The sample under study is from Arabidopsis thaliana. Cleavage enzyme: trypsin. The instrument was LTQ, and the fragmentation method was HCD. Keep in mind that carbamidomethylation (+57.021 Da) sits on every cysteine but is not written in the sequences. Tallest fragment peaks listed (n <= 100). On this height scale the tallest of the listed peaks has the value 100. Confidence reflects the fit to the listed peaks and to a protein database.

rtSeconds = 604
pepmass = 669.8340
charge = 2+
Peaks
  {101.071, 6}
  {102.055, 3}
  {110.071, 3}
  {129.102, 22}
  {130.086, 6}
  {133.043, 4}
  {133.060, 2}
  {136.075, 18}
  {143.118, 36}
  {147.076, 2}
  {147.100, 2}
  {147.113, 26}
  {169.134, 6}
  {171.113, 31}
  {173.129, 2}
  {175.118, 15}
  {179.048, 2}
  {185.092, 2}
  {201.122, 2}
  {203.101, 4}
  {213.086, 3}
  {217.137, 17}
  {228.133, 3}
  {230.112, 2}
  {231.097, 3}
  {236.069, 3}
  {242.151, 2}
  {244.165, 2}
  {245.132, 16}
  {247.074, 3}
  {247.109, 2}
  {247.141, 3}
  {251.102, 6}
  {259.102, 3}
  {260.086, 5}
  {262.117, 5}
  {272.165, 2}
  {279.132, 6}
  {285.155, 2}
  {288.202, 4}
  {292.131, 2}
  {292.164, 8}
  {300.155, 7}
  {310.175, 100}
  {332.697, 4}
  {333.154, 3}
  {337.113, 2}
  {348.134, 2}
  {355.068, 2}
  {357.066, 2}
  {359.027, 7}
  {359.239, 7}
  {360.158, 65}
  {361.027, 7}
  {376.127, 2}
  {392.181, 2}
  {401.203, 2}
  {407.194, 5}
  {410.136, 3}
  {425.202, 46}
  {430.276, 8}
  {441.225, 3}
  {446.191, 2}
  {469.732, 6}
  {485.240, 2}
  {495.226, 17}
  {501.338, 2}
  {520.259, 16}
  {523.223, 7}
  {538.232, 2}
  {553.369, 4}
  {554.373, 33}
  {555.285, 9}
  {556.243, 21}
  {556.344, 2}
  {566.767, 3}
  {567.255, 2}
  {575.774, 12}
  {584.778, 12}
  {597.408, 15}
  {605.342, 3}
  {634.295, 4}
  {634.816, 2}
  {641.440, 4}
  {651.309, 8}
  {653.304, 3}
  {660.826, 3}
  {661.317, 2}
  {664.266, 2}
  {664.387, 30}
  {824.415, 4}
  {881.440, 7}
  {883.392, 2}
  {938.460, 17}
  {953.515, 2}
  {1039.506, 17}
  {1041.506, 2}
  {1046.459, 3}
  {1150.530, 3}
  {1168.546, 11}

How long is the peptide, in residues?
Residue count: 13.

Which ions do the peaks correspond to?
175.118 [y1 +R] | 288.202 [y2 +I] | 359.239 [y3 +A] | 430.276 [y4 +A] | 664.387 [y6 +PH] | 332.697 [y6 2+] | 824.415 [y7 +C] | 881.440 [y8 +G] | 441.225 [y8 2+] | 938.460 [y9 +G] | 469.732 [y9 2+] | 1039.506 [y10 +T] | 520.259 [y10 2+] | 1168.546 [y11 +E] | 584.778 [y11 2+] | 171.113 [b2 +AV] | 300.155 [b3 +E] | 401.203 [b4 +T] | 1150.530 [y11-H2O] | 575.774 [y11-H2O 2+] | 446.191 [b9-H2O 2+] | 143.118 [a2] | 660.826 [parent-H2O 2+] | 661.317 [parent-NH3 2+] | 376.127 [internal-TGGC] | 102.055 [Imm-E] | 110.071 [Imm-H] | 133.043 [Imm-C(cam)]

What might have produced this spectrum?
{"AVETGGCPHAAIR": "almost certain"}